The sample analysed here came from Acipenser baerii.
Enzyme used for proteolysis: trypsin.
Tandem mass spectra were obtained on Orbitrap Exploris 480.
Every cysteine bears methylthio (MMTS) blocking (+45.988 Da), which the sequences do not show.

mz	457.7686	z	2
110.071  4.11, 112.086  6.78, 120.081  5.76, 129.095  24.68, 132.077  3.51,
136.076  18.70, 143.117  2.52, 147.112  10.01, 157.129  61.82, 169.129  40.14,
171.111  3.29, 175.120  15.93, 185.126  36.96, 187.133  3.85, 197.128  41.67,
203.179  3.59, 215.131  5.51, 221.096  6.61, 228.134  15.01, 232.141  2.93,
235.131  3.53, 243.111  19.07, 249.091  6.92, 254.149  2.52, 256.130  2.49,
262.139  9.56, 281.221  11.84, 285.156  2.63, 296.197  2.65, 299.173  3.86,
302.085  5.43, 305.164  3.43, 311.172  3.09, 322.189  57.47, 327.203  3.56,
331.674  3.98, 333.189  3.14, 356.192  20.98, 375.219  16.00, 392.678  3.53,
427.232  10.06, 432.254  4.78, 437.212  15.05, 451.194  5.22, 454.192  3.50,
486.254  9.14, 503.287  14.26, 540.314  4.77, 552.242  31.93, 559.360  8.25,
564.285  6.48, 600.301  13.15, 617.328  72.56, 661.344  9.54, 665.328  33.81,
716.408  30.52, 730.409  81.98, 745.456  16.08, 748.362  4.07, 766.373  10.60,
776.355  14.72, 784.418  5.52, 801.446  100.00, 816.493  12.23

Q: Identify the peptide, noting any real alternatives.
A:
  IAINQLDK | 99%

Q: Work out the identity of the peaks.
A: y1 147.11 | b2 185.13 | y2 262.14 | AIN internal 299.17 | INQ internal 356.19 | y3 375.22 | AINQ internal 427.23 | y4-NH3 486.25 | y4 503.29 | b5 540.31 | y5-NH3 600.30 | y5 617.33 | y6 730.41 | y7-NH3 784.42 | y7 801.45

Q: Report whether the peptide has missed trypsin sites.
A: There are none.

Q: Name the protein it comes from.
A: T-complex protein 1 subunit epsilon (EOD39_14371, A0A444UG24, Acipenser ruthenus), residues 143 to 150 (not unique: other genes encoding it, 2).

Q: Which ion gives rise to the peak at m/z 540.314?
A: m/z 540.314 corresponds to b5, i.e. the first 5 residues (IAINQ), charge 1+.

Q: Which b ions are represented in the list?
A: b2 and b5.